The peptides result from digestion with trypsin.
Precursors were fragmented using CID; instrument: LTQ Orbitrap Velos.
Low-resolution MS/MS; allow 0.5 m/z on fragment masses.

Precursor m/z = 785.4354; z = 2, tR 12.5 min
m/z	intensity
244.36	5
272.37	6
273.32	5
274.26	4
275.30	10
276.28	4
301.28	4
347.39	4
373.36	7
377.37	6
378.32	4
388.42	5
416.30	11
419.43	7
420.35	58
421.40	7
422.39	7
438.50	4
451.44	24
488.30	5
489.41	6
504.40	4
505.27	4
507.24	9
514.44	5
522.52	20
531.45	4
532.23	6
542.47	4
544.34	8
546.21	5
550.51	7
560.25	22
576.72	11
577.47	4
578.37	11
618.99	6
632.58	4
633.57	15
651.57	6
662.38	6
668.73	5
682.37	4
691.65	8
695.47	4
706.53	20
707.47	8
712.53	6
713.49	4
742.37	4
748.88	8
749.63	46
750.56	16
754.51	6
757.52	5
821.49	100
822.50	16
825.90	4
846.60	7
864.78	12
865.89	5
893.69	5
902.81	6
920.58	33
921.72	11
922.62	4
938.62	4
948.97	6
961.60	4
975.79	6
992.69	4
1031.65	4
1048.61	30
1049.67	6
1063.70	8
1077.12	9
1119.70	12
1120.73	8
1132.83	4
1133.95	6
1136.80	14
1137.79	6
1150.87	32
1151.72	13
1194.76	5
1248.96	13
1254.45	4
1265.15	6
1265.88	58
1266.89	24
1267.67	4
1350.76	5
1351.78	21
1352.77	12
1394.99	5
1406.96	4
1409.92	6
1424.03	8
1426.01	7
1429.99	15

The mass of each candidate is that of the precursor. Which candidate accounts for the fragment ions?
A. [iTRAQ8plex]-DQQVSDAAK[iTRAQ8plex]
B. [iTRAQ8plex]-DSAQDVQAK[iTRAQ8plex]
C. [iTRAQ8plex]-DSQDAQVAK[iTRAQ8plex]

It's B: [iTRAQ8plex]-DSAQDVQAK[iTRAQ8plex]. Ion matches (b and y): 6 for A, 16 for B and 13 for C.

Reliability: firm, 99%
Peak annotations:
b1: 420.35
b1 iso1: 421.40
y1: 451.44
b2-H2O: 489.41
y2: 522.52
a3: 550.51
b3: 578.37
y3-H2O: 632.58
y3-NH3: 633.57
b4: 706.53
b4 iso1: 707.47
y4: 749.63
y4 iso1: 750.56
b5: 821.49
b5 iso1: 822.50
y5-H2O: 846.60
y5: 864.78
y5 iso1: 865.89
b6: 920.58
b6 iso1: 921.72
y6: 992.69
b7-NH3: 1031.65
b7: 1048.61
b7 iso1: 1049.67
y7: 1063.70
b8: 1119.70
b8 iso1: 1120.73
y8-H2O: 1132.83
y8: 1150.87
y8 iso1: 1151.72